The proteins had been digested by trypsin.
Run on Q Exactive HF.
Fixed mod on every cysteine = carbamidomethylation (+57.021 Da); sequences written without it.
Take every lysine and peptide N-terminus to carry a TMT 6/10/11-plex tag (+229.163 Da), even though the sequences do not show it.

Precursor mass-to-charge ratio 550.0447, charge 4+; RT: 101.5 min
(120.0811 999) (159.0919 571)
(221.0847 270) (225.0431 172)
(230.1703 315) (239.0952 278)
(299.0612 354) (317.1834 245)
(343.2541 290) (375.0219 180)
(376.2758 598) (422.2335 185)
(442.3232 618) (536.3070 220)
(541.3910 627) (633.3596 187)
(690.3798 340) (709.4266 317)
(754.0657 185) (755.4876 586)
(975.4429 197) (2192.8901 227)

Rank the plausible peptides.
{"LVVVDFSATWCGPCK": 0.99}

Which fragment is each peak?
imm(F) 120.0811; imm(W) 159.0919; cleaved tag 230.1703; y3 2+ 317.1834; b1 343.2541; y1 376.2758; b2 442.3232; y2 536.3070; b3 541.3910; y3 633.3596; y4 690.3798; b5 755.4876

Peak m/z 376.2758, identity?
m/z 376.2758 is identified as y1, representing the last residue (K), charge 1+.

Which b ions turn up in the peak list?
b1, b2, b3 and b5.

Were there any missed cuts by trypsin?
None were missed.

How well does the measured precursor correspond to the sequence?
Against the calculated m/z of 550.0442, the error is +0.9 ppm.